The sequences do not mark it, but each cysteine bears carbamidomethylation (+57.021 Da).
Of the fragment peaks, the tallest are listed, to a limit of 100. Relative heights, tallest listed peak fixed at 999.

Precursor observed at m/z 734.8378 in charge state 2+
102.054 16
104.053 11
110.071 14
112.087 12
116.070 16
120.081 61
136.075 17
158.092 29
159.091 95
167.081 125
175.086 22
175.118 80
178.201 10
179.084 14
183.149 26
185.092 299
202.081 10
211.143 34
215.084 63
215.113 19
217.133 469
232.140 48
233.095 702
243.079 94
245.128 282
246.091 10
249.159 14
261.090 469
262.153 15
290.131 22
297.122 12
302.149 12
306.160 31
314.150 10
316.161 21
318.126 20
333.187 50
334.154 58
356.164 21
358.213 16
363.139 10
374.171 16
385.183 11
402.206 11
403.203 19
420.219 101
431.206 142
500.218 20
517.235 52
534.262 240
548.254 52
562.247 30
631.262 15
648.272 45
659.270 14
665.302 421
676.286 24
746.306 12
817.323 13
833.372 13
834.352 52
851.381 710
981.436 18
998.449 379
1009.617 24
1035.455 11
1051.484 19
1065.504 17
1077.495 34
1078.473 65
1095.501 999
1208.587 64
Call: EMLPFWMNSTGR
Certainty: 0.99
Modifications: none | Molecular formula: C65H97N17O18S2 | Explained intensity: 88% | Order not shown by the fragments: E1-M2
Annotation:
ion	m/z
y9	1095.501
y7	851.381
a2	233.095
int. PF-CO	217.133
b2	261.090
y6	665.302
y8	998.449
int. PF	245.128
y5	534.262
int. PFW	431.206
y4	420.219
imm(W)	159.091
b2-H2O	243.079
y1	175.118
y9-NH3	1078.473
y10	1208.587
imm(F)	120.081
int. FW	334.154
y7-NH3	834.352
y9^2+	548.254
y5-NH3	517.235
y3	333.187
y2	232.140
y6-NH3	648.272
y9-H2O	1077.495
int. LP	211.143
int. FW-CO	306.160
int. PFWM	562.247
y1-NH3	158.092
int. LP-CO	183.149
int. PFWMN	676.286
int. WM-CO	290.131
y3-NH3	316.161
b3-H2O	356.164
int. WM	318.126
y2-NH3	215.113
int. LPF	358.213
a1	102.054
b3	374.171
y7-H2O	833.372
imm(R-NH3)	112.087
y4-H2O	402.206
imm(M)	104.053
int. MN	246.091
int. NS	202.081

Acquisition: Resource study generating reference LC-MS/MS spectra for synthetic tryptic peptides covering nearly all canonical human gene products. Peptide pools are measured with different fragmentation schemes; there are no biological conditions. Conditions of this sample: run type: standard. MS/MS fragmentation: HCD. Material: synthetic peptides.